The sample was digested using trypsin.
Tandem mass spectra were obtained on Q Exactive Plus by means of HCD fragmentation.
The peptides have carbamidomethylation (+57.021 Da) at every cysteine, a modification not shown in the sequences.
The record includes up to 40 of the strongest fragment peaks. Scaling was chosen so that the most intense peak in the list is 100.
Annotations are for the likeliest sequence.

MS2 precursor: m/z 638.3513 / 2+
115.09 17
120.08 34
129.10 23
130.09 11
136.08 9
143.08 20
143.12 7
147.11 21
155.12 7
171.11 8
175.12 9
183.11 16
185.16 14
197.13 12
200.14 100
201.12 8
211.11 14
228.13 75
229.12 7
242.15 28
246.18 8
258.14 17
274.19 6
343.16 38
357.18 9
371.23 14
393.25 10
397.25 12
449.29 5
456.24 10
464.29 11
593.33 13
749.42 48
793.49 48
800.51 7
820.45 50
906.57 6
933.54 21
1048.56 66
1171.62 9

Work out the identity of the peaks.
200.14 -> a2, 228.13 -> b2, 1048.56 -> y10, 820.45 -> y8, 749.42 -> y7, 343.16 -> b3, 120.08 -> imm(F), 242.15 -> int. LAG, 129.10 -> y1-H2O, 933.54 -> y9, 147.11 -> y1, 211.11 -> b2-NH3, 593.33 -> y5, 130.09 -> y1-NH3, 456.24 -> b4, 393.25 -> y3, 357.18 -> int. DLAG, 246.18 -> y2, 201.12 -> int. LD-CO, 229.12 -> int. LD

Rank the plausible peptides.
- NLDLAGVEAFVK	0.99

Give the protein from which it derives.
ATP citrate synthase (AXG93_4908s1150, A0A176WA76), residues 75 to 86.

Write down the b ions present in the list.
b2, b3 and b4.

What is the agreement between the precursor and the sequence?
The m/z calculates to 638.3508, so the error is +0.8 ppm.

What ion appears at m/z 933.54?
That's y9 at m/z 933.54, in other words the last 9 residues (LAGVEAFVK), charge 1+.